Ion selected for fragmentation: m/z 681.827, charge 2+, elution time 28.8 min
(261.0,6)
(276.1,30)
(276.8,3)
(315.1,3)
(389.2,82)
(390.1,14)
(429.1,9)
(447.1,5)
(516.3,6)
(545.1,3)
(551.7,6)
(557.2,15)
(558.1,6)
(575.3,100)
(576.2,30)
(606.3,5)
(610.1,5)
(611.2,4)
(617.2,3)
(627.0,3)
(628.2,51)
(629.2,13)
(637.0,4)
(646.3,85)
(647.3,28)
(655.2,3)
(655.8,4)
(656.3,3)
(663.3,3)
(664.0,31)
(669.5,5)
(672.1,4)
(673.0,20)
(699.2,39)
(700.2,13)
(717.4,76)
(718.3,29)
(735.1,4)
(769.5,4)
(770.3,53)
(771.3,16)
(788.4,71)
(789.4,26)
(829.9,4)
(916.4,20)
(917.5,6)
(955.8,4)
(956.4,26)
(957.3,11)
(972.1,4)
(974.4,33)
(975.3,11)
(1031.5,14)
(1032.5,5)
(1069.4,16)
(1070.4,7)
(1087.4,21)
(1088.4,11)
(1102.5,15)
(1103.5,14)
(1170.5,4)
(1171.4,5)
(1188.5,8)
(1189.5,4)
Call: EMADQAAAWLTR (confident, 99%)
Modified residues: none; Elemental formula: C58H91N17O19S; Intensity explained: 85%; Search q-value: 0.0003; Protein: Complement C4-B (C4B, P0C0L5); Organism: Homo sapiens; Precursor neutral mass: 1361.639 Da; Peptide ends: one end was not made by the enzyme
Peak labels: 261.0 is b(2), 276.1 is y(2), 389.2 is y(3), 390.1 is y(3) M+1, 429.1 is b(4)-H2O, 447.1 is b(4), 516.3 is y(9)++, 551.7 is y(10)++, 557.2 is b(5)-H2O, 575.3 is y(4), 576.2 is y(4) M+1, 617.2 is y(11)++, 628.2 is b(6)-H2O, 646.3 is y(5), 647.3 is y(5) M+1, 673.0 is precursor-H2O++, 699.2 is b(7)-H2O, 717.4 is y(6), 718.3 is y(6) M+1, 770.3 is b(8)-H2O, 788.4 is y(7), 789.4 is y(7) M+1, 916.4 is y(8), 917.5 is y(8) M+1, 956.4 is b(9)-H2O, 957.3 is b(9)-H2O M+1, 974.4 is b(9), 975.3 is b(9) M+1, 1031.5 is y(9), 1032.5 is y(9) M+1, 1069.4 is b(10)-H2O, 1087.4 is b(10), 1088.4 is b(10) M+1, 1102.5 is y(10), 1170.5 is b(11)-H2O, 1171.4 is b(11)-NH3, 1188.5 is b(11), 1189.5 is b(11) M+1

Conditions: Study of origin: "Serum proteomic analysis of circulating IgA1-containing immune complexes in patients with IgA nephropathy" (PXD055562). Taxonomy: Homo sapiens. The proteins underwent trypsin digestion. Spectra were acquired on LTQ Orbitrap Velos. Low-resolution MS/MS; allow 0.5 m/z on fragment masses.